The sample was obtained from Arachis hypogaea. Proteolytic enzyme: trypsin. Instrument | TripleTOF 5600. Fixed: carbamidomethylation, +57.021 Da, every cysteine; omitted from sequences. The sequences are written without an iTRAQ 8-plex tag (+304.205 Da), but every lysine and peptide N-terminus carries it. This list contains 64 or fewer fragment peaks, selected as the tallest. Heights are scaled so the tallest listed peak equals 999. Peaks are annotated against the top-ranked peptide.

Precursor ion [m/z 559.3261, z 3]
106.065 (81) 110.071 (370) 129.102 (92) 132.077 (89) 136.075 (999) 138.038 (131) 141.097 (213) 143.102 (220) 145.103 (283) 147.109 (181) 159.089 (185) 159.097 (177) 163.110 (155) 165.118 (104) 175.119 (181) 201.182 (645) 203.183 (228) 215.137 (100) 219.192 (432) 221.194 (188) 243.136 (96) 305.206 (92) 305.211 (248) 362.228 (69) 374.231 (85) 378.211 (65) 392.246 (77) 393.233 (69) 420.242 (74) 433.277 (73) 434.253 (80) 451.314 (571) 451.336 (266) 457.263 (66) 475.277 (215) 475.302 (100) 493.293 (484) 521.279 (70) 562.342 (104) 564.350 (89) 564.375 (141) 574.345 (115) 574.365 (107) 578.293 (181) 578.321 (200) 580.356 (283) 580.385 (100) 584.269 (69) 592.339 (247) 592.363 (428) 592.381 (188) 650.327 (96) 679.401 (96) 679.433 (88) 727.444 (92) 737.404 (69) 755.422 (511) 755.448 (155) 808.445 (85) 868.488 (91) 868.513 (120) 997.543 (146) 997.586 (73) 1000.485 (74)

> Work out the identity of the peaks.
y(1) +K (451.314), y(2) +E (580.356), y(3) +V (679.433), y(7)²⁺ (592.339), b(1) +S (392.246), b(2) +T (493.293), b(3) +V (592.363), b(4) +Y (755.422), b(5) +L (868.513), b(6) +E (997.543), y(2)-H2O (562.342), b(2)-H2O (475.277), b(3)-H2O (574.345), b(4)-H2O (737.404), a(3) (564.375), imm Y (136.075), intact tag (305.211)

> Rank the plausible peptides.
  STVYLEVEK | confident

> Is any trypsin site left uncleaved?
No.

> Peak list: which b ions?
b1, b2, b3, b4, b5 and b6.

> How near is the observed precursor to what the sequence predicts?
theoretical_mz=559.3291; error=-5.3 ppm.